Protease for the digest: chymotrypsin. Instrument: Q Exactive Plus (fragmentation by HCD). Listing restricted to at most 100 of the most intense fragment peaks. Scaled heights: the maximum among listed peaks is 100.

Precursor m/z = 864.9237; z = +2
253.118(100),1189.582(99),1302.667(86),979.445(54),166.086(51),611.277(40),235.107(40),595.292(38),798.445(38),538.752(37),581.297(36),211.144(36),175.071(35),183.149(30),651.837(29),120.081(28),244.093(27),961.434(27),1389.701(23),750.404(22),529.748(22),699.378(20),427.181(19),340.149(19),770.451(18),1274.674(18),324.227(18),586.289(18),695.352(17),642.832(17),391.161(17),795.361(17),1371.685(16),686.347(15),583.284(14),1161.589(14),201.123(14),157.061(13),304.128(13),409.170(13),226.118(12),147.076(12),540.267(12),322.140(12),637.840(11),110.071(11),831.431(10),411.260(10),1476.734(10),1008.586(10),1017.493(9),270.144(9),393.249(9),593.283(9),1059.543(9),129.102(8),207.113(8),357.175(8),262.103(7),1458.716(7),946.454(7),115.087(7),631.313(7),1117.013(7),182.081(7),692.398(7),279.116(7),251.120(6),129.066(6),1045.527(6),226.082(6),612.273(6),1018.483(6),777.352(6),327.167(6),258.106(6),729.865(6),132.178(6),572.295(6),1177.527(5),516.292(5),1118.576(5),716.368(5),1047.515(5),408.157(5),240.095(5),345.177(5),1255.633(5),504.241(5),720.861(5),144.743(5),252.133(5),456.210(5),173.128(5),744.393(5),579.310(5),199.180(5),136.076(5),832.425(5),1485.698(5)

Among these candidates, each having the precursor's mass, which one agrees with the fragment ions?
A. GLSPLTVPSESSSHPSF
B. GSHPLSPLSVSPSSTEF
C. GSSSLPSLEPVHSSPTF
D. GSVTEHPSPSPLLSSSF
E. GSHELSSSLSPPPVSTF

GSVTEHPSPSPLLSSSF, listed as D. Per candidate, the matched b and y ions number 3 for A, 1 for B, 1 for C, 20 for D and 5 for E.

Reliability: near certain, 99%
Peaks accounted for: y1 +F 166.086, y2 +S 253.118, y3 +S 340.149, y4 +S 427.181, y5 +L 540.267, y7 +PL 750.404, y11 1118.576, y12 +H 1255.633, b4 345.177, b6 +EH 611.277, b8 +PS 795.361, b10 +PS 979.445, b11++ +P 538.752, b12 +L 1189.582, b12++ 595.292, b13 +L 1302.667, b13++ 651.837, b14 +S 1389.701, b14++ 695.352, b15 +S 1476.734, y2-H2O 235.107, y3-H2O 322.140, y4-H2O 409.170, b3-H2O 226.118, b4-H2O 327.167, b5-H2O 456.210, b8-H2O 777.352, b10-H2O 961.434, b11-H2O++ 529.748, b12-H2O++ 586.289, b13-H2O++ 642.832, b14-H2O 1371.685, b14-H2O++ 686.347, b15-H2O 1458.716, b15-H2O++ 729.865, a6 583.284, a12 1161.589, a13 1274.674, internal SS-CO 147.076, internal SS-H2O 157.061, internal VT-CO 173.128, internal SS 175.071, internal PL-CO 183.149, internal VT 201.123, internal PL 211.144, internal SSS-H2O 244.093, internal SSS 262.103, internal PLL 324.227, internal SPLL 411.260, internal PSPSPL 579.310, imm H 110.071, imm F 120.081